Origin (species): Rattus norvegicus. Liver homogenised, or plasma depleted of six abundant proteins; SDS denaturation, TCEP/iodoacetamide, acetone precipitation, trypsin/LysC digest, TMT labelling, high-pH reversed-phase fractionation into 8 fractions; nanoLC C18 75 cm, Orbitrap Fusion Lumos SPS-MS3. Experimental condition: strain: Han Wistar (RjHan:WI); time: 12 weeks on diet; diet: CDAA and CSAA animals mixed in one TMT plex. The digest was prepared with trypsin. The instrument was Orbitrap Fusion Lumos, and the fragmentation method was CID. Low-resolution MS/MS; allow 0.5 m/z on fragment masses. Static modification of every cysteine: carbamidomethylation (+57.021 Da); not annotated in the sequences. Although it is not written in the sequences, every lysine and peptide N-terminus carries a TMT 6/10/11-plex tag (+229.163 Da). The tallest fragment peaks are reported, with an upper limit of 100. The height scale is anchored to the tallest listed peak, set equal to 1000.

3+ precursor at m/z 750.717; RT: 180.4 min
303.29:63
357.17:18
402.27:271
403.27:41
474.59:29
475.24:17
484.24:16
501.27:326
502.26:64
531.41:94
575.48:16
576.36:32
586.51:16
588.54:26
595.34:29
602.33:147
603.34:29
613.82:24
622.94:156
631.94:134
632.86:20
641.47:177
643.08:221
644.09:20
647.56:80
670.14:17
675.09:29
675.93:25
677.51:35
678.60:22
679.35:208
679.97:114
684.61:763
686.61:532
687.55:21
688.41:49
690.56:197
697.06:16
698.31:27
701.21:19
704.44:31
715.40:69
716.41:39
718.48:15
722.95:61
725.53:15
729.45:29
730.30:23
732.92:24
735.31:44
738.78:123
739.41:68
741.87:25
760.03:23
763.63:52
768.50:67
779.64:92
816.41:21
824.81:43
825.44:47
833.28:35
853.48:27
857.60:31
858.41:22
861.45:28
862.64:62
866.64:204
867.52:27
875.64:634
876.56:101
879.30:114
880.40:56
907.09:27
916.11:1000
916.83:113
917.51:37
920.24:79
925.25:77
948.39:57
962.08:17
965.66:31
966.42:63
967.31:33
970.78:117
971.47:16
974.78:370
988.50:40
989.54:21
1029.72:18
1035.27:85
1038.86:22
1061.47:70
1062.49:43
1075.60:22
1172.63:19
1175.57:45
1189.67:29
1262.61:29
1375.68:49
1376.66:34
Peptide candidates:
- CSVQEDINSLCLTVVQR | 99%
Modifications: only the fixed ones
Chemical formula: C90[13C]4H161N26[15N]O32S2
Theoretical neutral mass: 2249.1347 Da
Cleavages seen: 13 of 16
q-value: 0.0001
Protein match: Hydroxymethylglutaryl-CoA synthase, mitochondrial (Hmgcs2, P22791)
Protein's organism: Rattus norvegicus
Peptide ends: one end was not made by the enzyme
Residues whose order the peaks leave open: C1-V3, Q16-R17
Identified fragments: y_2 303.29 | y_3 402.27 | y_3 13C 403.27 | y_4 501.27 | y_4 13C 502.26 | b_7^2+ 531.41 | b_3 576.36 | y_10^2+ 595.34 | y_5 602.33 | y_5 13C 603.34 | b_9-H2O^2+ 622.94 | b_9^2+ 631.94 | y_11-H2O^2+ 643.08 | b_10-H2O^2+ 679.35 | b_4 704.44 | y_6 715.40 | y_6 13C 716.41 | b_5 833.28 | b_13-H2O^2+ 866.64 | b_13^2+ or y_7 875.64 | b_14-H2O^2+ 916.11 | b_6 948.39 | b_15^2+ 974.78 | y_8 988.50 | y_8 13C 989.54 | b_7 1061.47 | b_7 13C 1062.49 | y_9 1075.60 | b_8 1175.57 | y_10 1189.67 | b_9 1262.61 | b_10 1375.68 | b_10 13C 1376.66